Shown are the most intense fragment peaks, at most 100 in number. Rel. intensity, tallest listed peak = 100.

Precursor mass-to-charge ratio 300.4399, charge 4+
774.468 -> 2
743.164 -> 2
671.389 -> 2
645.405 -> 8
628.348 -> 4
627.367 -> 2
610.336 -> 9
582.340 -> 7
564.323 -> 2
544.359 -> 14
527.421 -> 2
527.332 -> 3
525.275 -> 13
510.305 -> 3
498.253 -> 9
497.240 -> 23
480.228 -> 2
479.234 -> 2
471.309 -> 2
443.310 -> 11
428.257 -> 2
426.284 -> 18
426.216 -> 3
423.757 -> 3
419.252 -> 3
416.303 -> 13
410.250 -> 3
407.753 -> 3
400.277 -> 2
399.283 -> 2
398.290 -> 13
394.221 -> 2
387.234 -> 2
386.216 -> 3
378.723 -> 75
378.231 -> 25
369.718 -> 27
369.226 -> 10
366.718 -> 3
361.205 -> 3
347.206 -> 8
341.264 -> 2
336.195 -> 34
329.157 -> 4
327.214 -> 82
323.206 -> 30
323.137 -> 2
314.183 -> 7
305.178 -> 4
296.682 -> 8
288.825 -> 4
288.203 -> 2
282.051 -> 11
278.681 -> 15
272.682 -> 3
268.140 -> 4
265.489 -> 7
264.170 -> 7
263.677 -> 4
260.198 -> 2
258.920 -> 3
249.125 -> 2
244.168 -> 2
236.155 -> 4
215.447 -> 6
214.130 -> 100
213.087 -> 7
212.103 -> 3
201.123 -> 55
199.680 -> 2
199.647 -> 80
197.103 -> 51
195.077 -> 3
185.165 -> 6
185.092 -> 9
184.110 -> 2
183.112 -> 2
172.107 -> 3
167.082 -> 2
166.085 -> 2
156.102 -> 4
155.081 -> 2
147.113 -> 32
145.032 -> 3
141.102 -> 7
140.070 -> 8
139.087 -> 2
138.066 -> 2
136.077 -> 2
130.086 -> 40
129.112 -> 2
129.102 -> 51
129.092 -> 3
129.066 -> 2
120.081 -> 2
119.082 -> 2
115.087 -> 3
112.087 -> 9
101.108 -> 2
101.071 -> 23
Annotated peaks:
mz,ion
147.113,y1
260.198,y2
544.359,y4
272.682,y4++
645.405,y5
323.206,y5++
387.234,y6++
214.130,b2
327.214,b3
426.284,b4
129.102,y1-H2O
130.086,y1-NH3
398.290,y3-H2O
527.332,y4-NH3
264.170,y4-NH3++
378.231,y6-H2O++
378.723,y6-NH3++
428.257,y7-NH3++
197.103,b2-NH3
386.216,internal TQR
101.071,immonium Q
101.108,immonium K
112.087,immonium R-NH3
129.112,immonium R
Match: GRLVQTQRLK - 99%
Modifications: none | Elemental formula: C51H95N19O14 | Theoretical neutral mass: 1197.7306 Da | Explained intensity: 53% | Bonds covered: 7 of 9 | Residues the ladder does not order: G1-R2, Q7-R8

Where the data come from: The biological source of the sample is Mus musculus. Recorded for this sample: strain: C57BL/10J; extract: SDS lysate, MED FASP LysC and trypsin digest. Digestion was done with trypsin. Precursors were fragmented using HCD; instrument: Q Exactive HF.